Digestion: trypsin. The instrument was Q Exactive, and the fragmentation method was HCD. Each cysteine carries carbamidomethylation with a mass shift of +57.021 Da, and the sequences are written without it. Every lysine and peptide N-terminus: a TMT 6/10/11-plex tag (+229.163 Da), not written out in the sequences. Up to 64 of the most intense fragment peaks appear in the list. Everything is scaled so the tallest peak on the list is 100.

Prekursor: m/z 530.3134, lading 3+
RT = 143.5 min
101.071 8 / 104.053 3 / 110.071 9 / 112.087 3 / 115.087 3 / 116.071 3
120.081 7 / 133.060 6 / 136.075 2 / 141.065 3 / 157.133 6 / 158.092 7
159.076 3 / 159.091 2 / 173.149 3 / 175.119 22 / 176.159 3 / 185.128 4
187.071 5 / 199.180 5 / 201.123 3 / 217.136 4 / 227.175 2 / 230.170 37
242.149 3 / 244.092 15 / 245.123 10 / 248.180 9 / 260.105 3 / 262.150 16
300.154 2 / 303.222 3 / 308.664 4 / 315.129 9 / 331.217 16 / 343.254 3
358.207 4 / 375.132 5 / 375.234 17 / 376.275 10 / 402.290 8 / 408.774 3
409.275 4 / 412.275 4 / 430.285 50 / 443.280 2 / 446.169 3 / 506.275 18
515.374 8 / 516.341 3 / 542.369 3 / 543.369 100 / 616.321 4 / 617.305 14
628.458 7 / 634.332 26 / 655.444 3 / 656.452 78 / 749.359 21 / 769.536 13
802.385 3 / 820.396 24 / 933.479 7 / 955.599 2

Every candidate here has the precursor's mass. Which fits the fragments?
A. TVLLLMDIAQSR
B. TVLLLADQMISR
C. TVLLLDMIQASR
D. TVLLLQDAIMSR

TVLLLADQMISR, labeled B. Matching the b and y ions to the spectrum gives 9 for A, 14 for B, 9 for C and 10 for D.

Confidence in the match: 99%
Labelled peaks: b3 = 543.369; b4 = 656.452; b2 = 430.285; cleaved tag = 230.170; y5 = 634.332; y7 = 820.396; y1 = 175.119; y6 = 749.359; y4 = 506.275; y3 = 375.234; b1 = 331.217; y2 = 262.150; DQ internal = 244.092; y5-NH3 = 617.305; b5 = 769.536; y2-NH3 = 245.123; ADQ internal = 315.129; immonium Q = 101.071; a3 = 515.374; a2 = 402.290; y8 = 933.479; y1-NH3 = 158.092; a4 = 628.458; LA-CO internal = 157.133; AD internal = 187.071; LL-CO internal = 199.180; DQM internal = 375.132; LA internal = 185.128; y5-H2O++ = 308.664; y5-H2O = 616.321; b2-H2O = 412.275; y3-NH3 = 358.207; y7-H2O = 802.385; AD-CO internal = 159.076; IS internal = 201.123; ADQM internal = 446.169; a1 = 303.222; immonium R-NH3 = 112.087; QM internal = 260.105; immonium M = 104.053; LL internal = 227.175; b7 = 955.599; LAD internal = 300.154